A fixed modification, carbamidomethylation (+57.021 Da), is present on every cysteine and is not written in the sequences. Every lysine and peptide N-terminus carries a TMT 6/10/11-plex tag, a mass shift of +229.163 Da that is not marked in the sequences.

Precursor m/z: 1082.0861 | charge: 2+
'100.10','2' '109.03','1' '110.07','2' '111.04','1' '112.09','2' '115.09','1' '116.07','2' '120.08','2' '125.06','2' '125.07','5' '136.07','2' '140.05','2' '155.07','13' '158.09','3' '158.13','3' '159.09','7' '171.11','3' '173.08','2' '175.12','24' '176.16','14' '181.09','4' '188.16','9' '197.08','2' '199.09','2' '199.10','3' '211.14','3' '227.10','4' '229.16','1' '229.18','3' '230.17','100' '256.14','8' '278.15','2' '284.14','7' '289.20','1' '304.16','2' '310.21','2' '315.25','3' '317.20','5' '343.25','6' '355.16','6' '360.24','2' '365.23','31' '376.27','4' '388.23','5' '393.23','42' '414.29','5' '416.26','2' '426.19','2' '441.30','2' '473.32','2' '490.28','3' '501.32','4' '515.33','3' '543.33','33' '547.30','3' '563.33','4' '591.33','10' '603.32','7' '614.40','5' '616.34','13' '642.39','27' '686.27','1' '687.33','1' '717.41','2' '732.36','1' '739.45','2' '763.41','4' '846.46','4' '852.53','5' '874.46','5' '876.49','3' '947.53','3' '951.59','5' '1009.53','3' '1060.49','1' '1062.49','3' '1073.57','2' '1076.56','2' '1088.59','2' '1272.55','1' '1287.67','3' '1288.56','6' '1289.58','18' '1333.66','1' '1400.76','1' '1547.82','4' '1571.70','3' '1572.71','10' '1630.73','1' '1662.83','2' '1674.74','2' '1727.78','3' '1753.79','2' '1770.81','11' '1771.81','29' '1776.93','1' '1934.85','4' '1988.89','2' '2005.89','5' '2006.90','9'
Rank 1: SALDFLAEQEITTVGALR 90%
Chemical formula: C93[13C]4H160N23[15N]O31
Precursor mass error: -9.7 ppm
Share of listed intensity explained: 29%
Backbone bonds with an ion: 12 of 17
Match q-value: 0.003
From protein: Septin-type G domain-containing protein (NEMVEDRAFT_v1g240575, A7RTI7)
Measured neutral mass: 2162.158 Da
Order not shown by the fragments: Q9-E10, T12-V14, G15-L17
What each peak is: immonium R-NH3 at 112.09, immonium F at 120.08, y1-NH3 at 158.09, y1 at 175.12, whole tag at 230.17, a1 at 289.20, b1 at 317.20, a2 at 360.24, b2 at 388.23, y4 at 416.26, a3 at 473.32, b3 at 501.32, b4 at 616.34, y7 at 717.41, b5 at 763.41, b6 at 876.49, b7 at 947.53, precursor-NH3++ at 1073.57, b8 at 1076.56, y12 at 1287.67, b10 at 1333.66, y13 at 1400.76, y15 at 1662.83

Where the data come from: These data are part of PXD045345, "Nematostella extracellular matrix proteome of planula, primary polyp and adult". Origin (species): Nematostella vectensis. Proteins were digested with trypsin. Analysis was carried out on Q Exactive.